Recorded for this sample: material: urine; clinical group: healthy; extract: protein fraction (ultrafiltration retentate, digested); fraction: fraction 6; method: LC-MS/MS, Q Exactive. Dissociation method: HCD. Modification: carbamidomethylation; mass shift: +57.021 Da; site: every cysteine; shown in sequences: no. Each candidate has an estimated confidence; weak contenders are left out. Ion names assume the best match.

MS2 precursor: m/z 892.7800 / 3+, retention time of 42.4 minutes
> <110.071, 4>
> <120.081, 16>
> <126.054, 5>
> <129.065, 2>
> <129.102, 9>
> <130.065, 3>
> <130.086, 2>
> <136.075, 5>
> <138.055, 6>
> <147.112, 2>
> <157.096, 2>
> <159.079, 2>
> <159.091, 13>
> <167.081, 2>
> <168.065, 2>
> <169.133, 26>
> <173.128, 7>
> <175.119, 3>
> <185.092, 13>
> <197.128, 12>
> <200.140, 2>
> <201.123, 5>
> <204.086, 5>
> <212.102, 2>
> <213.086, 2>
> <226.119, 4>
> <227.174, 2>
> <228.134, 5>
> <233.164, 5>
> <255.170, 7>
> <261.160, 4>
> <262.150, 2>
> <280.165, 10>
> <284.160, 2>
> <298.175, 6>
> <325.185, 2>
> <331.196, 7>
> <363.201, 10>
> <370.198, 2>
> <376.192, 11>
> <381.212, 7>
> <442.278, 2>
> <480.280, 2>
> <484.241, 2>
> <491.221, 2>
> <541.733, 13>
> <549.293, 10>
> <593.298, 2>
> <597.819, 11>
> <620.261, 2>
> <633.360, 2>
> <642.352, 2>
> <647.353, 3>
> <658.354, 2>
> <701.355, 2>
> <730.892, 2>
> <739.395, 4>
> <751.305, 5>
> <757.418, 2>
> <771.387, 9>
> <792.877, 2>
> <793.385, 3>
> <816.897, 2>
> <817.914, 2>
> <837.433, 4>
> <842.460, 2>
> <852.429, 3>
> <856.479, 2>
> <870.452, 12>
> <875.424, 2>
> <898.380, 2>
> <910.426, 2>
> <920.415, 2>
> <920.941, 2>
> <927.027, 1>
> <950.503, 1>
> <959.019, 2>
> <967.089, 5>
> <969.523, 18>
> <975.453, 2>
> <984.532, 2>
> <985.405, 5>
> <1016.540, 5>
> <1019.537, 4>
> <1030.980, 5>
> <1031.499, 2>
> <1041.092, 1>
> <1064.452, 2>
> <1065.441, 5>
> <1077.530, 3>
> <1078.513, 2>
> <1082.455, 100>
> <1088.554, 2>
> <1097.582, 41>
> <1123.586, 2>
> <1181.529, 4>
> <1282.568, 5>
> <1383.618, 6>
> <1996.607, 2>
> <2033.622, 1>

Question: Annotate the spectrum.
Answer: 175.119: y1, 262.150: y2, 376.192: y3, 491.221: y4, 620.261: y5, 751.305: y6, 898.380: y7, 985.405: y8, 1082.455: y9, 541.733: y9++, 1181.529: y10, 1282.568: y11, 1383.618: y12, 261.160: b2, 642.352: b5, 771.387: b6, 870.452: b7, 969.523: b8, 1097.582: b9, 549.293: b9++, 597.819: b10++, 647.353: b11++, 1064.452: y9-H2O, 1065.441: y9-NH3, 1077.530: y19-H2O++, 739.395: b13-H2O++, 233.164: a2, 842.460: a7, 157.096: int(PS-CO), 167.081: int(PS-H2O), 169.133: int(PV-CO), 173.128: int(VT-CO), 185.092: int(PS), 197.128: int(PV), 200.140: int(VQ-CO), 201.123: int(VT), 226.119: int(QP), 227.174: int(IL), 228.134: int(VQ), 280.165: int(PVT-H2O), 284.160: int(VPS), 298.175: int(PVT), 325.185: int(VQP), 110.071: imm(H), 120.081: imm(F)

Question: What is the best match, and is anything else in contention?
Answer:
- FILMHEVVQPVTTVPSFMEDNSR | 99%

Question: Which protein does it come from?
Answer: Semaphorin-5A (SEMA5A, Q13591), residues 379 to 401.

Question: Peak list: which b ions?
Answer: b2, b5, b6, b7, b8, b9, b10 and b11.